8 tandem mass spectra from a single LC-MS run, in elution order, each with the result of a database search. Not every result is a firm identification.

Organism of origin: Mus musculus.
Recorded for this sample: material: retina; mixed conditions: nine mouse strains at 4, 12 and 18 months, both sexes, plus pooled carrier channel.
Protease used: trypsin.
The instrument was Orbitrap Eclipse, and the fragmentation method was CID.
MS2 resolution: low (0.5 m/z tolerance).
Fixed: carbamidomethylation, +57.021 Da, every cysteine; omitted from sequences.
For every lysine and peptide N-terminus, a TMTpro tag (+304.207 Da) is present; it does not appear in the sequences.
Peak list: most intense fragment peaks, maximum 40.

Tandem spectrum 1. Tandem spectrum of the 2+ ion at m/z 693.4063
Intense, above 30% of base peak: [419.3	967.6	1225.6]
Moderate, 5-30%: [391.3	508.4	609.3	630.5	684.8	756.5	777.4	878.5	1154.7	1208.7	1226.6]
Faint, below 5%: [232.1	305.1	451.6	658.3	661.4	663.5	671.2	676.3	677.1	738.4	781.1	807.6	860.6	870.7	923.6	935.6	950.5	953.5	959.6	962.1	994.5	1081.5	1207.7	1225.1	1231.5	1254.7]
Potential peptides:
1. NPNFTGK (confidence 0.99)
Modified residues: only the fixed ones
Matched intensity: 50%
Bond coverage: 6 of 6
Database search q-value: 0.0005
Organism: Mus musculus
Ion assignments: a1 = 391.3 | b1 = 419.3 | y1 = 451.6 | y2 = 508.4 | y3 = 609.3 | b3 = 630.5 | precursor-H2O^2 = 684.8 | y4 = 756.5 | b4 = 777.4 | b5-H2O = 860.6 | y5 = 870.7 | b5 = 878.5 | b6 = 935.6 | y6 = 967.6

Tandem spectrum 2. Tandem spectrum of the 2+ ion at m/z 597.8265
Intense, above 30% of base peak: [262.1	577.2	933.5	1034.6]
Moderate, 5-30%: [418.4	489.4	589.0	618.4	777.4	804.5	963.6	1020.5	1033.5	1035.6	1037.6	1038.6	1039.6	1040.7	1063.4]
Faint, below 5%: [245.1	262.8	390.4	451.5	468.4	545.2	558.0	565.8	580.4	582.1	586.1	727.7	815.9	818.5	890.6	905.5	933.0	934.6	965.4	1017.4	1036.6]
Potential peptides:
1. LAEWESR (confidence 0.99)
Modified residues: only the fixed ones
Matched intensity: 51%
Bond coverage: 6 of 6
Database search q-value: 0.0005
Organism: Mus musculus
Ion assignments: y2-NH3 = 245.1 | y2 = 262.1 | a1 = 390.4 | b1 = 418.4 | b2 = 489.4 | y4 = 577.2 | precursor-H2O^2 = 589.0 | b3 = 618.4 | y6 = 777.4 | b4 = 804.5 | a5 = 905.5 | b5 = 933.5 | b5 isotope = 934.6 | b6 = 1020.5

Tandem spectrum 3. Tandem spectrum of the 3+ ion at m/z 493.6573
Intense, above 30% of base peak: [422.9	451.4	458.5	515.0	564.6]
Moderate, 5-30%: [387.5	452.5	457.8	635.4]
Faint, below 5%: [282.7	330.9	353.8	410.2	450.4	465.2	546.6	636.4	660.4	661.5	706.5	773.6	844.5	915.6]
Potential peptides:
1. VNAAIAAIK (confidence 0.99)
Modified residues: only the fixed ones
Matched intensity: 96%
Bond coverage: 5 of 8
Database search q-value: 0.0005
Organism: Mus musculus
Ion assignments: y4^2 = 353.8 | b5^2 = 387.5 | b6^2 = 422.9 | y1 = 451.4 | y1 isotope = 452.5 | b7^2 = 458.5 | b8^2 = 515.0 | y2 = 564.6 | y3 = 635.4 | y3 isotope = 636.4 | b4 = 660.4 | b4 isotope = 661.5 | y4 = 706.5 | b5 = 773.6 | b6 = 844.5 | b7 = 915.6

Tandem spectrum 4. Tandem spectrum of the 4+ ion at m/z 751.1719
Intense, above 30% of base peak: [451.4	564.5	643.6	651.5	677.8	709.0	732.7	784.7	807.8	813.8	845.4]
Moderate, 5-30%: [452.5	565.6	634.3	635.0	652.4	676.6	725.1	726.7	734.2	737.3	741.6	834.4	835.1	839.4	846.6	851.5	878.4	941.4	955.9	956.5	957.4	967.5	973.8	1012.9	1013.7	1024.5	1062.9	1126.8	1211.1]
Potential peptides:
1. VLGEHGDSSVPVWSGVNVAGVSLK (confidence 0.90)
Modified residues: only the fixed ones
Matched intensity: 40%
Bond coverage: 12 of 23
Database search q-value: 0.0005
Organism: Mus musculus
Ion assignments: y1 = 451.4 | y1 isotope = 452.5 | y2 = 564.5 | y2 isotope = 565.6 | b10^2 = 643.6 | y3 = 651.5 | y3 isotope = 652.4 | b12^2 = 741.6 | y5 = 807.8 | b13^2 = 834.4 | b14^2 = 878.4 | b16^2 = 956.5 | b17^2 = 1012.9 | b18^2 = 1062.9 | b20^2 = 1126.8

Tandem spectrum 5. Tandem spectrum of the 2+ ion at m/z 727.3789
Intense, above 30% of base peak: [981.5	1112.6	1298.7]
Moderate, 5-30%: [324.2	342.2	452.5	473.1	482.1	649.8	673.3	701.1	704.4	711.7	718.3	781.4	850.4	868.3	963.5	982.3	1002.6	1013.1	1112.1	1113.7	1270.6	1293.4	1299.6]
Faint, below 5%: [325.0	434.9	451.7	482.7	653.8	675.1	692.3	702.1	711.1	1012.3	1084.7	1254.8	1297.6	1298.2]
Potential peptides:
1. FLSESLMWH (confidence 0.99)
Modified residues: only the fixed ones
Matched intensity: 73%
Bond coverage: 6 of 8
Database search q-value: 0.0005
Organism: Mus musculus
Ion assignments: y2-H2O = 324.2 | y2 = 342.2 | b1 = 452.5 | y3 = 473.1 | y5 = 673.3 | precursor-H2O^2 = 718.3 | b4 = 781.4 | b5-H2O = 850.4 | b5 = 868.3 | b6-H2O = 963.5 | b6 = 981.5 | y8 = 1002.6 | a7 = 1084.7 | b7 = 1112.6 | b7 isotope = 1113.7 | a8 = 1270.6 | b8 = 1298.7 | b8 isotope = 1299.6

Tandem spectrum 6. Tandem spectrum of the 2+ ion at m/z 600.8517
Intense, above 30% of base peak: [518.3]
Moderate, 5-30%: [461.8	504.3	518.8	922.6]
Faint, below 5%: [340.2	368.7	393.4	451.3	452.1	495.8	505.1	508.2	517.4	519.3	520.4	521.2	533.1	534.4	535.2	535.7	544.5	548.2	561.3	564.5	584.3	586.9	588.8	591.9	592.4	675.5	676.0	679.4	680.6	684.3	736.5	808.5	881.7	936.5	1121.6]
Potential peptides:
1. LVYQNIF (confidence 0.98)
Modified residues: only the fixed ones
Matched intensity: 17%
Bond coverage: 4 of 6
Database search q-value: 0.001
Ion assignments: y4-NH3 = 504.3 | b2 = 517.4 | precursor-H2O^2 = 591.9 | b3 = 680.6 | b4 = 808.5 | b5 = 922.6

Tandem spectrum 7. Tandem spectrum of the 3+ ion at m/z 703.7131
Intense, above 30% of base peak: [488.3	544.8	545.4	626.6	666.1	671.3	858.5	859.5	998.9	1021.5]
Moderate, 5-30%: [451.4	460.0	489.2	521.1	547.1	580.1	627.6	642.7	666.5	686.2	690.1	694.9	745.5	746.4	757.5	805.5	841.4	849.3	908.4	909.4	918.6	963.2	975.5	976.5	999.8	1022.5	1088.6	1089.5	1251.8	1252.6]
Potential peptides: unassigned

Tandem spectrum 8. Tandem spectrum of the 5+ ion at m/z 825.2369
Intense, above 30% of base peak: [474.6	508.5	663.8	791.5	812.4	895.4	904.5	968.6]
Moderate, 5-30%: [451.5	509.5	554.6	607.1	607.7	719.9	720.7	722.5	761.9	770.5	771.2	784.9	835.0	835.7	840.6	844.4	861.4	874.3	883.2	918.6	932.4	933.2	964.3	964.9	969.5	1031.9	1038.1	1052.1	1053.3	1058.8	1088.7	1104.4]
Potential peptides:
1. LGDNTYPFLLTFPDYLPCSVM[Oxidation]LQPAPQDVGK picked at isotope +1 (confidence 0.35)
2. LGDNTYPFLLTFPDYLPCSVMLQP[Oxidation]APQDVGK picked at isotope +1 (confidence 0.05)
3. LGDNTYPFLLTFPDYLP[Oxidation]CSVMLQPAPQDVGK picked at isotope +1 (confidence 0.05)
These differ only in where the modification sits.
Ion assignments (best match): y1 = 451.5 | y6^2 = 474.6 | y2 = 508.5 | y2 isotope = 509.5 | y4 = 722.5 | b6 = 968.6 | b6 isotope = 969.5 | b15^2 = 1031.9